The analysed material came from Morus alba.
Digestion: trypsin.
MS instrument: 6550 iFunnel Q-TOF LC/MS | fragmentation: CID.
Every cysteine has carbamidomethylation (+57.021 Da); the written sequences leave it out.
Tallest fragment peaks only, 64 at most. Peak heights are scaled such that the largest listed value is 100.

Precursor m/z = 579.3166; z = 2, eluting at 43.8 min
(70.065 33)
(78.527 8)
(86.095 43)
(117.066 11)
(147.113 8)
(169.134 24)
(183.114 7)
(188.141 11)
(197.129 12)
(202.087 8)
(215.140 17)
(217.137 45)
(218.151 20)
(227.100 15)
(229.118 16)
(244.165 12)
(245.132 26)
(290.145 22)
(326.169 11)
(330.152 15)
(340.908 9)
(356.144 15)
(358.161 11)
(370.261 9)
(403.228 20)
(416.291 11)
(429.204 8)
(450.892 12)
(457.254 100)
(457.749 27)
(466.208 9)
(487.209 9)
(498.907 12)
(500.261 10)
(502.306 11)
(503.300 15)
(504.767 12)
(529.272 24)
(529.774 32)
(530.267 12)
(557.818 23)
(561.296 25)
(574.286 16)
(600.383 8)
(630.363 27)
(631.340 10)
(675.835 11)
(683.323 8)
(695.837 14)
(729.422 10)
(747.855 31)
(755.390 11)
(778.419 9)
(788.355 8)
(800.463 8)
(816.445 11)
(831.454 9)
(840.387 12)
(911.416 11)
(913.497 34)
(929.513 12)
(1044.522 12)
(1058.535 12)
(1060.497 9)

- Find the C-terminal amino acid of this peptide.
  R, that is, arginine.

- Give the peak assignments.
  290.15 y2 +DR
403.23 y3 +L
502.31 y4 +V
630.36 y5 +Q
729.42 y6 +V
800.46 y7 +A
929.51 y8 +E
1044.52 y9 +D
229.12 b2 +LD
358.16 b3 +E
429.20 b4 +A
755.39 b7 +VQV
86.10 Imm-L/I

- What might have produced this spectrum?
  1) LDEAVQVLDR (confidence 90%)

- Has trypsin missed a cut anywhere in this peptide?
  None were missed.

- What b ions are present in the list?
  b2, b3, b4 and b7.

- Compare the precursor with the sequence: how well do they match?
  The theoretical m/z is 579.3117, which gives an error of +8.5 ppm.

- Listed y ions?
  y2, y3, y4, y5, y6, y7, y8 and y9.